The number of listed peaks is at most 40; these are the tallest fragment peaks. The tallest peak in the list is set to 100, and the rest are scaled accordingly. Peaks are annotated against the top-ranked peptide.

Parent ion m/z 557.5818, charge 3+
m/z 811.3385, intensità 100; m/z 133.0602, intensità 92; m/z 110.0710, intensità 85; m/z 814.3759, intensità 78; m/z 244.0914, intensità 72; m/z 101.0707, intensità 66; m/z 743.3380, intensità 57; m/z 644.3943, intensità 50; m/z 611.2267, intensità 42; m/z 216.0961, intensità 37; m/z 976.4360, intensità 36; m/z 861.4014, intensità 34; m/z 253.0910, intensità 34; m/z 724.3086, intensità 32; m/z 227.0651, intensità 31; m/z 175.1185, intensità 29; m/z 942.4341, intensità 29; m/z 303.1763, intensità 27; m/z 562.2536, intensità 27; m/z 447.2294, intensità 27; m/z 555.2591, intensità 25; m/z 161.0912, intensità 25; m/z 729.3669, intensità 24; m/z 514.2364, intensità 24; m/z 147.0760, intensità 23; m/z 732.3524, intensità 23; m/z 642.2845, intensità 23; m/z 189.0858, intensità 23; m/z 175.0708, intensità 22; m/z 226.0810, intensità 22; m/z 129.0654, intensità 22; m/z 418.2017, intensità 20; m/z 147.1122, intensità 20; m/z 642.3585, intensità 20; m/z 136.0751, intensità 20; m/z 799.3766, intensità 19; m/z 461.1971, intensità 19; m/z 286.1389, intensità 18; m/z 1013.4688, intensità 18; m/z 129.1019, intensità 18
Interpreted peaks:
* 101.0707 = Imm-Q
* 110.0710 = Imm-H
* 175.1185 = y1
* 216.0961 = a2
* 226.0810 = b2-H2O
* 227.0651 = b2-NH3
* 244.0914 = b2
* 286.1389 = int. GLD
* 303.1763 = y3
* 418.2017 = y4
* 555.2591 = y5
* 743.3380 = y7
* 814.3759 = y8
* 942.4341 = y9
* 1013.4688 = y10
Proposed peptide: DQEGLDAQATSHDAGR
Confidence: confident, 99%
Mods: none; Formula: C65H103N23O29; Precursor mass error: -3.4 ppm; Matched intensity: 43%; Cleavages seen: 9 of 15; From protein: Ribosomal RNA small subunit methyltransferase B (rsmB, Q9KVU5); Protein's organism: Vibrio cholerae; Neutral mass: 1669.724 Da; Stretches of unproven order: D1-Q2, E3-D6, T10-S11, A14-G15

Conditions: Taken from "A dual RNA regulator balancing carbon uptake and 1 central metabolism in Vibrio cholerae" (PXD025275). Species of origin: Vibrio cholerae O1 biovar El Tor str. N16961. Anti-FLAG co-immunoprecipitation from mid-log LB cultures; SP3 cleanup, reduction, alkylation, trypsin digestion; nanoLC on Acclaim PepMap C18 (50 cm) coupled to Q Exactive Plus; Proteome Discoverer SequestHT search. Recorded for this sample: material: cell lysate immunoprecipitate; genotype: wild type with empty vector control; treatment: anti-FLAG pull-down; medium: LB; time: mid-log phase. The protease used was trypsin. The instrument was Q Exactive Plus, and the fragmentation method was HCD.